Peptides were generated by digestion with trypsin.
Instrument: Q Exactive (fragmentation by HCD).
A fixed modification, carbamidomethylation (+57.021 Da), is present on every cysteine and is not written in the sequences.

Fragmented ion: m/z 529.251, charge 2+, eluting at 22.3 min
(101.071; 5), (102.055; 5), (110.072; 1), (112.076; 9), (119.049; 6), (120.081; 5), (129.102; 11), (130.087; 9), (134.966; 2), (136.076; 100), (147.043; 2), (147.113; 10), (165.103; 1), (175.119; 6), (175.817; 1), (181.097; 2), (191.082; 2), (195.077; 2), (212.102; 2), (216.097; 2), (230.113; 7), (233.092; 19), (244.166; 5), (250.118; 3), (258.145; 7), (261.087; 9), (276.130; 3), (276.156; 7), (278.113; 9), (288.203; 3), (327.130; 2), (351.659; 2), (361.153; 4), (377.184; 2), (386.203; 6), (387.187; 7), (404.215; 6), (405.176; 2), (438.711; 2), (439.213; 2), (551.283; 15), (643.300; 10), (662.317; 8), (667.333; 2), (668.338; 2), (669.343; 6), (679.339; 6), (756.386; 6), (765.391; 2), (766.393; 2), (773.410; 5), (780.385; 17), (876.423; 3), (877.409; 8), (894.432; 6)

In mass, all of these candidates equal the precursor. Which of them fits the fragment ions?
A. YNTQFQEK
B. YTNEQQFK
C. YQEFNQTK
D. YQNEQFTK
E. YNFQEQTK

Pick A, YNTQFQEK.

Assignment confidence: 99%
Fragment ions: 101.07 is immonium Q, 102.06 is immonium E, 120.08 is immonium F, 129.10 is y1-H2O, 130.09 is y1-NH3, 136.08 is immonium Y, 147.11 is y1, 212.10 is int. TQ-H2O, 216.10 is int. NT, 230.11 is int. TQ, 250.12 is a2, 258.15 is y2-H2O, 261.09 is b2-NH3, 276.16 is y2, 278.11 is b2, 361.15 is b3-H2O, 377.18 is int. TQF, 386.20 is y3-H2O, 387.19 is y3-NH3, 404.22 is y3, 405.18 is int. FQE, 438.71 is y7-H2O 2+, 551.28 is y4, 662.32 is y5-NH3, 679.34 is y5, 780.39 is y6, 876.42 is y7-H2O, 877.41 is y7-NH3, 894.43 is y7